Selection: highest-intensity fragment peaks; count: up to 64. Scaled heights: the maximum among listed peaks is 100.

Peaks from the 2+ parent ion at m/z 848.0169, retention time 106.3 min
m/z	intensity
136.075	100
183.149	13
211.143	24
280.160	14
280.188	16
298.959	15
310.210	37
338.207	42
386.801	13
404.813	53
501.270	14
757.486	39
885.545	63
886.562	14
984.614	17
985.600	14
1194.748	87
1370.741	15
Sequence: (pyro)-QLIYPLVQVTLGVIR (90%)
Theoretical neutral mass: 1694.0131 Da | Intensity explained: 74% | Bond coverage: 5 of 14 | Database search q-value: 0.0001 | Neutral mass: 1694.019 Da | Order taken from the database: Q1-I3, P5-L6, V9-R15
Annotated peaks: 757.486 = y7, 885.545 = y8, 984.614 = y9, 1194.748 = y11, 338.207 = b3, 501.270 = b4, 310.210 = a3, 183.149 = internal PL-CO, 211.143 = internal PL, 136.075 = imm. Y

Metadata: Sample from Saccharomyces cerevisiae. Proteins were proteolysed with trypsin. Instrument used: Q Exactive. Fragmentation used: HCD.